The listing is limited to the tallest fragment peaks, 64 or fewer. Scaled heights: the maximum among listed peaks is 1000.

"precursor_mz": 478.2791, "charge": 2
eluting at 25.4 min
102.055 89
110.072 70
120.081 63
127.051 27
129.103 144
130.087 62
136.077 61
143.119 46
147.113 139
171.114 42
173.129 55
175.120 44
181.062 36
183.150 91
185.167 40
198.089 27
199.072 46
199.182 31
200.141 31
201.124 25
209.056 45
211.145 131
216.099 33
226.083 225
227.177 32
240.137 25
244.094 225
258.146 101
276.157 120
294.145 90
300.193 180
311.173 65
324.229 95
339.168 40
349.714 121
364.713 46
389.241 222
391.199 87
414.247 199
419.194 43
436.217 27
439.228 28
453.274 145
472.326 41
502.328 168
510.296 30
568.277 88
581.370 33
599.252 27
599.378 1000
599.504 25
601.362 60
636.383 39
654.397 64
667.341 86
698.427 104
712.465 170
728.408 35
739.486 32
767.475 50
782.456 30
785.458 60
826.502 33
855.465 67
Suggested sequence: ENLPLLEK
Confidence: near certain, 99%
Mods: none | Elemental formula: C43H74N10O14 | Mass error: +5.3 ppm | Explained intensity: 62% | Bonds covered: 7 of 7 | Neutral mass: 954.544 Da | Residues whose order the peaks leave open: none
Peak assignments:
* 102.055 = a(1)
* 129.103 = y(1)-H2O
* 130.087 = y(1)-NH3
* 147.113 = y(1)
* 183.150 = internal-LP-CO
* 199.182 = internal-LL-CO
* 211.145 = internal-LP
* 216.099 = a(2)
* 226.083 = b(2)-H2O
* 227.177 = internal-LL
* 244.094 = b(2)
* 258.146 = y(2)-H2O
* 276.157 = y(2)
* 300.193 = y(5) 2+
* 324.229 = internal-LPL
* 339.168 = b(3)-H2O
* 389.241 = y(3)
* 436.217 = b(4)-H2O
* 453.274 = internal-PLLE
* 502.328 = y(4)
* 581.370 = y(5)-H2O
* 599.378 = y(5)
* 712.465 = y(6)
* 826.502 = y(7)

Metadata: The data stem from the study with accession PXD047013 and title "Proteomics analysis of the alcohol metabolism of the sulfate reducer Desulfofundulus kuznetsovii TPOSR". Sample: Desulfofundulus sp. TPOSR. Sample conditions: strain: TPOSR (DSM 110707); genome: GCF_011393055.1; material: cells; treatment: lactate (20 mM) as electron donor; time: mid-exponential phase. Digestion enzyme: trypsin. MS2 spectra: HCD, acquired on Orbitrap Exploris 480.